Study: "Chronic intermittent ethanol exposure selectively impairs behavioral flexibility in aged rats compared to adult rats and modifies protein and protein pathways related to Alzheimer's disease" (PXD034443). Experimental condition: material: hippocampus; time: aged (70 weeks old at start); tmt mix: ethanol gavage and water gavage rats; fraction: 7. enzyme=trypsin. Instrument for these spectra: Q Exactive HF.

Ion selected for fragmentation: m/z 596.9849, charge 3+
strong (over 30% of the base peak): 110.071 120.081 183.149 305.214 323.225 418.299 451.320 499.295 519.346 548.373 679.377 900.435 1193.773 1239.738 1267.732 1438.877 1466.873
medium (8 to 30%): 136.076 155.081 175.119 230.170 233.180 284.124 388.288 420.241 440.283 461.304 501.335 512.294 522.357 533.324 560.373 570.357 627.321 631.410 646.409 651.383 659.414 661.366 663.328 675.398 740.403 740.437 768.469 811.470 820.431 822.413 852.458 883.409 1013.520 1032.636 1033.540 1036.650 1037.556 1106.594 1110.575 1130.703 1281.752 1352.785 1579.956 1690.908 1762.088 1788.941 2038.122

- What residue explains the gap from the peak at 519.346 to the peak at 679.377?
  Difference 160.031, in line with cysteine (C) with carbamidomethylation (residue mass 160.031).

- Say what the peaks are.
  175.12: y1 +R
512.29: y4 +SHI
627.32: y5 +D
740.40: y6 +I
900.44: y7 +C[Carbamidomethyl]
1013.52: y8 +I
1110.58: y9 +P
418.30: b1 +[TMTpro]-I
519.35: b2 +T
679.38: b3 +C[Carbamidomethyl]
883.41: y7-NH3
501.34: b2-H2O
661.37: b3-H2O
651.38: a3
1788.94: parent
110.07: imm(H)
305.21: intact tag

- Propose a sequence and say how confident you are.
  [TMTpro]-ITC[Carbamidomethyl]PIC[Carbamidomethyl]IDSHIR (confidence 99%)

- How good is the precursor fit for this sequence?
  Referenced to the computed m/z of 596.9855, the error is -1.0 ppm.

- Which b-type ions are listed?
  b1, b2 and b3.

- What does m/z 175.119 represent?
  It is y1 at m/z 175.119: the last residue (R), charge 1+.